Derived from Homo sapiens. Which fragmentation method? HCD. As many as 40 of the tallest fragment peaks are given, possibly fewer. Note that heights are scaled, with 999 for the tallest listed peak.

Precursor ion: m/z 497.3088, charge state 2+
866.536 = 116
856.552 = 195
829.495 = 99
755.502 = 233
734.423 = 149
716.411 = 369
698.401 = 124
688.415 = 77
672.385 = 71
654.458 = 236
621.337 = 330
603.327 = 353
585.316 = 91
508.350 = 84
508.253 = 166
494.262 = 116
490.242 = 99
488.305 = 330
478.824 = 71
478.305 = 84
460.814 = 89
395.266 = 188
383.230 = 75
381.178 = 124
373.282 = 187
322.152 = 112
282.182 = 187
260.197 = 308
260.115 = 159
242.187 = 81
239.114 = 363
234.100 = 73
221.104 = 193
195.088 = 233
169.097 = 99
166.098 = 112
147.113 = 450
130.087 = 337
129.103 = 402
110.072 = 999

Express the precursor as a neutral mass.
992.603 Da [(m/z − 1.00728) × 2].

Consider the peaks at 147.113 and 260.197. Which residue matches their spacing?
The interval measures 113.084 and matches leucine or isoleucine (L/I), residue mass 113.084.

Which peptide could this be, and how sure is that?
- HTTPAILLK - high

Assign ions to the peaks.
110.072 -> imm(H), 129.103 -> y1-H2O, 130.087 -> y1-NH3, 147.113 -> y1, 169.097 -> int. PA, 221.104 -> b2-H2O, 239.114 -> b2, 242.187 -> y2-H2O, 260.197 -> y2, 282.182 -> int. PAI, 322.152 -> b3-H2O, 373.282 -> y3, 383.230 -> int. TPAI, 395.266 -> int. PAIL, 488.305 -> p-H2O²⁺, 490.242 -> b5-H2O, 508.253 -> b5, 508.350 -> int. PAILL, 603.327 -> b6-H2O, 621.337 -> b6, 654.458 -> y6, 716.411 -> b7-H2O, 734.423 -> b7, 755.502 -> y7, 829.495 -> b8-H2O, 856.552 -> y8

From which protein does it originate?
Polypeptide N-acetylgalactosaminyltransferase 6 (GALNT6, Q8NCL4), residues 202 to 210.

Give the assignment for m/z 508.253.
Ion: b5. m/z: 508.253. Corresponds to the first 5 residues (HTTPA), charge 1+.

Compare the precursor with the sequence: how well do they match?
The theoretical m/z is 497.3082, which gives an error of +1.2 ppm.

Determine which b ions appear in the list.
b2, b5, b6 and b7.